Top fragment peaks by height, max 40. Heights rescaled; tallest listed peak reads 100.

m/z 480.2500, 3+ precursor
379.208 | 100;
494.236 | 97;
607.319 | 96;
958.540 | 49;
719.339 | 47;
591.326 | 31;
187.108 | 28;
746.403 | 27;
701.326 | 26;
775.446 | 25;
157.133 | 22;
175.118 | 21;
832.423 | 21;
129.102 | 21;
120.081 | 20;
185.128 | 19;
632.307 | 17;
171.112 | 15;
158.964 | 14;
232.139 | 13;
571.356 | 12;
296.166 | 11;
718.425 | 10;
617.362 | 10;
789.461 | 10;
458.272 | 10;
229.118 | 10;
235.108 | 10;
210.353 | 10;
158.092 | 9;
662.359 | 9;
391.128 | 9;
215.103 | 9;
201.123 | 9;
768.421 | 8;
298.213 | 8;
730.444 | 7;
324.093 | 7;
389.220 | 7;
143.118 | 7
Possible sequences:
1) KIM[+15.9949]QDSILDFGR	99%
Modifications: oxidation on M3; Precursor error: -0.3 ppm; Share of listed intensity explained: 57%; Bonds covered: 8 of 11; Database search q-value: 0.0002; Source protein: Uncharacterized protein (NVIE_018560, A0A060HRG3); Species: Nitrososphaera viennensis; Observed mass: 1437.728 Da; Order taken from the database: K1-M3, Q4-D5
Marked peaks:
* 175.12 = y_1
* 232.14 = y_2
* 379.21 = y_3
* 494.24 = y_4
* 607.32 = y_5
* 389.22 = b_3
* 632.31 = b_5
* 719.34 = b_6
* 832.42 = b_7
* 158.09 = y_1-NH3
* 701.33 = b_6-H2O
* 768.42 = b_7-CH4SO
* 201.12 = SI internal
* 229.12 = LD internal
* 391.13 = M[+15.9949]QD internal
* 120.08 = imm(F)

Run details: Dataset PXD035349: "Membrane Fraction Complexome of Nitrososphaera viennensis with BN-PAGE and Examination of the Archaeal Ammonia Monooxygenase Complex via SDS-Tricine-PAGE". Taxon: Nitrososphaera viennensis EN76. Membrane fractions were isolated by ultracentrifugation, solubilised with DDM and separated by 3-12% BN-PAGE or 15% SDS-Tricine-PAGE. Gel bands were reduced, alkylated and digested with trypsin, chymotrypsin or GluC, then desalted on C18 StageTips. Analysis by nanoLC-MS/MS on a Q Exactive HF-X with HCD. The sample: strain: EN76; material: membrane fraction; medium: freshwater medium with ammonium chloride and pyruvate; setting: continuous bioreactor culture; extract: n-dodecyl-beta-D-maltoside solubilised membrane proteins, gel bands. Digestion protease: trypsin. Processing: isotope clusters collapsed and converted to charge 1; other peaks left as measured.